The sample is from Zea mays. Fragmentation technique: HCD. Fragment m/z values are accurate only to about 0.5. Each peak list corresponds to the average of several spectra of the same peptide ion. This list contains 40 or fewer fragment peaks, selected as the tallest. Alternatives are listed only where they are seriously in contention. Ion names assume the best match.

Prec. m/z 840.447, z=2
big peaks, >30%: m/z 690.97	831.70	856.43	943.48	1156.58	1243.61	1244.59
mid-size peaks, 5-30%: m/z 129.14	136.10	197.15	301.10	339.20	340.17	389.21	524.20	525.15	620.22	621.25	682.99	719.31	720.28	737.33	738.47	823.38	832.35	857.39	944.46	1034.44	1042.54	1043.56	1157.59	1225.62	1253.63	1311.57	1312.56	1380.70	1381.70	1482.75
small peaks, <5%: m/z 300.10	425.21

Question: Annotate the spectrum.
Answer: y3 (389.21), y8 (856.43), y9 (943.48), y10 (1042.54), y11 (1156.58), y12 (1243.61), y13 (1380.70), y13++ (690.97), b2 (300.10), b4 (524.20), b6 (737.33), y12-H2O (1225.62), b5-H2O (620.22), b5-NH3 (621.25), b6-H2O (719.31), p-H2O++ (831.70), p-NH3++ (832.35), b6 isotope (738.47), y8 isotope (857.39), y9 isotope (944.46), y10 isotope (1043.56), y11 isotope (1157.59), y12 isotope (1244.59), y13 isotope (1381.70)

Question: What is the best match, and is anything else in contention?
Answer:
* WLHSNVSPAVAELTR (0.99)